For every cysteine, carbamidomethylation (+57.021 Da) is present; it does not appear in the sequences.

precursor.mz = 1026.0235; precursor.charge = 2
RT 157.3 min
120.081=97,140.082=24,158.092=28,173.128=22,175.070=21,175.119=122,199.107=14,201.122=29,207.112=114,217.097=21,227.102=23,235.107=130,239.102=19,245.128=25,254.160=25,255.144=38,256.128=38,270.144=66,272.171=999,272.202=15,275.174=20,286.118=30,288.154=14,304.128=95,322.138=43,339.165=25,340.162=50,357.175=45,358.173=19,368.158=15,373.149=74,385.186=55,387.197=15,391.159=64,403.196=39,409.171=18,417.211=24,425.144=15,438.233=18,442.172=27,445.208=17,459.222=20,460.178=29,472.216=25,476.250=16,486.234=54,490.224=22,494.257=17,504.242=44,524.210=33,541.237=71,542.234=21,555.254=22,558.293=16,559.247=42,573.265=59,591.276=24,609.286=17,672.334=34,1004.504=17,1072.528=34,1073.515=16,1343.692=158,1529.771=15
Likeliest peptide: SFSSLSVPELTQQLFDPR
Reliability: secure
Alternative assignments: none found
Elemental formula: C92H143N23O30 | Calculated monoisotopic mass: 2050.0371 Da | Precursor mass error: -2.3 ppm | Matched intensity: 69% | Bond coverage: 9 of 17 | Measured neutral mass: 2050.032 Da
Fragment assignments: 120.081 [Imm-F], 158.092 [y1-NH3], 173.128 [internal-SL-CO], 175.070 [internal-SS], 175.119 [y1], 199.107 [internal-PE-CO], 201.122 [internal-SL], 207.112 [a2], 217.097 [b2-H2O], 227.102 [internal-PE], 235.107 [b2], 254.160 [y2-H2O], 255.144 [y2-NH3], 270.144 [internal-SSL-H2O], 272.171 [y2], 288.154 [internal-SSL], 304.128 [b3-H2O], 322.138 [b3], 340.162 [internal-TQQ-H2O], 358.173 [internal-TQQ], 387.197 [y3], 391.159 [b4-H2O], 409.171 [b4], 504.242 [b5-H2O], 591.276 [b6-H2O], 609.286 [b6], 1004.504 [y8], 1343.692 [y11]

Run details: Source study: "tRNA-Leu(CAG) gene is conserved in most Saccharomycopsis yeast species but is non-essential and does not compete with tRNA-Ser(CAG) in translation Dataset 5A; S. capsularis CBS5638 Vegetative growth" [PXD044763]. Organism: Saccharomycopsis capsularis. The sample: strain: CBS5638; material: cells; time: 3 days (vegetative growth); medium: YPD agar. The digest was prepared with trypsin. Precursors were fragmented using HCD; instrument: Q Exactive.